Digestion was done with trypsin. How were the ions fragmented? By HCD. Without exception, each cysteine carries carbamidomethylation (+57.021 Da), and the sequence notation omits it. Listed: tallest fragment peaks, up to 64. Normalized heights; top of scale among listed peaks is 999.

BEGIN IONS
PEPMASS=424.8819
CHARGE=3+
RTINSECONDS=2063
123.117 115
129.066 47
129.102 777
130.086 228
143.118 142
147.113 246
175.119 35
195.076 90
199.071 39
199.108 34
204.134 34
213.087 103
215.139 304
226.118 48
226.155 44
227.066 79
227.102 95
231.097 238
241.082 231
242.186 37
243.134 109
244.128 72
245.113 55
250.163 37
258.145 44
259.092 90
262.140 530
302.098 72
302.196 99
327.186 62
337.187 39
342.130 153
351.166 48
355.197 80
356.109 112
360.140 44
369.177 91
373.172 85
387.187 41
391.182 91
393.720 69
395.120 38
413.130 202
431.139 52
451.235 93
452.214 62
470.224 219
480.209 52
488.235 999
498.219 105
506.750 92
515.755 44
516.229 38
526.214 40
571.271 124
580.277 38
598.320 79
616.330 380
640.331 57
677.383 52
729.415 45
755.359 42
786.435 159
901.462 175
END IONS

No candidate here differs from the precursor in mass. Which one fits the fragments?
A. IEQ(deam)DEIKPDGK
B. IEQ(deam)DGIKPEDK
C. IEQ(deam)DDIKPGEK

It is B, IEQ(deam)DGIKPEDK. Counting the matched b and y ions gives 9 for A, 13 for B and 8 for C.

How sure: secure, 99%
Labelled peaks: 147.113 [y1 +K] | 262.140 [y2 +D] | 391.182 [y3 +E] | 488.235 [y4 +P] | 616.330 [y5 +K] | 729.415 [y6 +I] | 786.435 [y7 +G] | 393.720 [y7^2+] | 901.462 [y8 +D] | 451.235 [y8^2+] | 515.755 [y9^2+ +Q(deam)] | 580.277 [y10^2+ +E] | 387.187 [y10^3+] | 243.134 [b2 +IE] | 129.102 [y1-18] | 130.086 [y1-17] | 244.128 [y2-18] | 245.113 [y2-17] | 373.172 [y3-18] | 470.224 [y4-18] | 598.320 [y5-18] | 506.750 [y9-18^2+] | 571.271 [y10-18^2+] | 526.214 [b5-18] | 215.139 [a2] | 199.108 [int PE-28] | 226.155 [int KP] | 227.102 [int PE] | 231.097 [int EQ(deam)-28] | 241.082 [int EQ(deam)-18] | 242.186 [int IK] | 259.092 [int EQ(deam)] | 302.098 [int Q(deam)DG] | 337.187 [int KPE-18] | 342.130 [int PED] | 355.197 [int KPE] | 431.139 [int EQ(deam)DG]